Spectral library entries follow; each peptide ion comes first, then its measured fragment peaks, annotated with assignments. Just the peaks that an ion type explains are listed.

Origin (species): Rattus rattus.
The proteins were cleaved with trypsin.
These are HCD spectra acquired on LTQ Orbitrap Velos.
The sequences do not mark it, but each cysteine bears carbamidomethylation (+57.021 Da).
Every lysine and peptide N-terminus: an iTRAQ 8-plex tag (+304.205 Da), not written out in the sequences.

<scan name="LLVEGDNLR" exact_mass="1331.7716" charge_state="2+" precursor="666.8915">
<mz_values>102.055 112.087 158.092 175.119 271.176 284.087 286.138 287.098 288.203 302.099 305.208 385.219 390.299 400.181 401.166 402.246 416.142 418.293 500.245 503.385 531.376 574.294 703.336</mz_values>
<intensity_values>7 14 34 100 16 16 4 12 16 7 11 21 11 3 4 50 4 45 3 3 15 16 5</intensity_values>
<annotation>"imm(E)" "imm(R-17)" "y1-17" "y1" "y2-17" "int. EGD-18" "int. VEG" "int. GDN" "y2" "int. EGD" "whole tag" "y3-17" "a1" "int. GDNL" "int. VEGD" "y3" "int. EGDN" "b1" "y4-17" "a2" "b2" "y5" "y6"</annotation>
</scan>
Confidence: 0.99

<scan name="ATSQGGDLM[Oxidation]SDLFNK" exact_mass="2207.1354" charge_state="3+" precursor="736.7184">
<mz_values>101.071 230.078 305.210 332.090 343.164 348.255 350.101 358.138 375.205 376.247 451.314 459.282 477.295 536.334 546.312 548.332 564.324 565.358 664.388 692.388 712.427 749.404 806.440 903.449 904.437 921.454 1006.553 1027.558 1034.539</mz_values>
<intensity_values>8 7 24 6 4 7 13 4 7 72 41 17 23 4 13 5 13 31 5 27 22 6 6 6 7 100 4 4 12</intensity_values>
<annotation>"imm(Q)" "int. GGD" "whole tag" "int. M[Oxidation]SD-18" "int. GGDL" "a1" "int. M[Oxidation]SD" "int. QGGD" "int. LFN" "b1" "y1" "b2-18" "b2" "a3" "b3-18" "y2-17" "b3" "y2" "a4" "b4" "y3" "b5" "b6" "b7-18" "b7-17" "b7" "a8" "y6" "b8"</annotation>
</scan>
Confidence: 0.99

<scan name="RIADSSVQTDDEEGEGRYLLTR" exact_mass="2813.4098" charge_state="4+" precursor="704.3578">
<mz_values>101.071 102.055 112.087 136.076 158.093 175.119 187.072 217.082 228.134 231.159 245.077 259.140 276.167 323.220 332.109 372.223 380.733 389.251 415.242 424.249 439.764 458.761 461.311 467.765 502.337 508.294 517.300 532.796 557.368 581.329 588.311 588.808 597.318 622.848 628.407 645.436 652.834 661.839 665.399 680.849 689.365 699.857 700.107 700.356 710.345 719.353 738.369 743.434 746.880 760.460 776.867 811.402 818.388 827.392 829.480 847.495 861.495 882.415 882.910 891.422 906.529 916.515 934.524 940.951 984.471 990.540 1005.597 1027.987 1033.593 1047.562 1161.644 1176.596</mz_values>
<intensity_values>13 9 4 4 8 44 4 7 4 12 5 9 10 7 5 4 100 8 4 17 42 33 4 57 9 13 26 44 9 29 4 4 28 4 4 4 8 61 18 4 9 10 19 14 4 50 7 8 19 22 21 5 6 47 4 5 17 14 39 21 10 23 25 6 4 4 22 21 25 15 5 5</intensity_values>
<annotation>"imm(Q)" "imm(E)" "imm(R-17)" "imm(Y)" "y1-17" "y1" "int. AD" "int. TD" "int. VQ" "b1^2" "int. DE" "y2-17" "y2" "b3^2" "int. TDD" "y3-17" "b4^2" "y3" "b5-18^2" "b5^2" "y7^2" "b6-18^2" "b1" "b6^2" "y4" "b7-18^2" "b7^2" "y9^2" "b2-17" "b8^2" "y10-18^2" "y10-17^2" "y10^2" "b9-18^2" "b3-17" "b3" "y11-18^2" "y11^2" "y5" "b10-17^2" "b10^2" "parent-18^4" "parent-17^4" "parent-17^4+i" "y12-18^2" "y12^2" "b11-17^2" "b4-17" "b11^2" "b4" "y13^2" "b12^2" "y14-18^2" "y14^2" "b5-18" "b5" "y7-17" "y15-18^2" "y15-17^2" "y15^2" "a6" "b6-18" "b6" "y16^2" "y17^2" "y8-17" "a7" "y18^2" "b7" "y9-17" "b8" "y10-17"</annotation>
</scan>
Confidence: 0.99